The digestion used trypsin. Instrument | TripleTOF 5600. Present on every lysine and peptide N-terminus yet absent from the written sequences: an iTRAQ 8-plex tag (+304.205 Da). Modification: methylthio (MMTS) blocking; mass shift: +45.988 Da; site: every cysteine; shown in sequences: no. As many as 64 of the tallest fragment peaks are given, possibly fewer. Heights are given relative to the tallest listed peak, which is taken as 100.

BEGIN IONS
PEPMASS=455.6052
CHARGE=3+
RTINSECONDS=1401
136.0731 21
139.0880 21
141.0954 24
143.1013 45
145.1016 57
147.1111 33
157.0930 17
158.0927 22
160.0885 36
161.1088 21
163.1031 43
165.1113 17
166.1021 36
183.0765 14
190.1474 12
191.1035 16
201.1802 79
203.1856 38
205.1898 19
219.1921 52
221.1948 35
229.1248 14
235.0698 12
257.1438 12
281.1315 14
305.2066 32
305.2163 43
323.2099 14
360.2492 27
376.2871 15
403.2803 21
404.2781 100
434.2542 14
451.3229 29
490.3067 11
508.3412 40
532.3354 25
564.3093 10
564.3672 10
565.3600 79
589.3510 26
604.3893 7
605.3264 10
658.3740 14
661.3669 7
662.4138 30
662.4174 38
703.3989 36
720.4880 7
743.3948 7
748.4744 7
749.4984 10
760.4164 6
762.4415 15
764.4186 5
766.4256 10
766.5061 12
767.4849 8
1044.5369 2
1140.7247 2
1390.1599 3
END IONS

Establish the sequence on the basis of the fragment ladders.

The precursor m/z of 455.6052 at charge 3+ translates to a neutral mass of 1363.794 Da.

y series, C-terminal end first, starting from the mass of water plus a proton (19.018):
y1 451.3229: +432.3051 = K(+304.21)
y2 508.3412: +57.0183 = G
y3 565.3600: +57.0188 = G
y4 662.4138: +97.0538 = P
Difference between MH+ and the last y ion: 702.39 = a gap, not read here

b series from the N-terminal end, starting value H+ (1.007):
b1 404.2781: +403.2708 = V with the terminal +304.21
b2 532.3354: +128.0573 = Q
b3 589.3510: +57.0156 = G
b4 703.3989: +114.0479 = N

The peptide comes out as VQGNPGGK, calculated mass 1363.803 Da.

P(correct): 99%
What each peak is: 376.2871 (a1); 404.2781 (b1); 451.3229 (y1); 508.3412 (y2); 532.3354 (b2); 565.3600 (y3); 589.3510 (b3); 662.4138 (y4); 703.3989 (b4)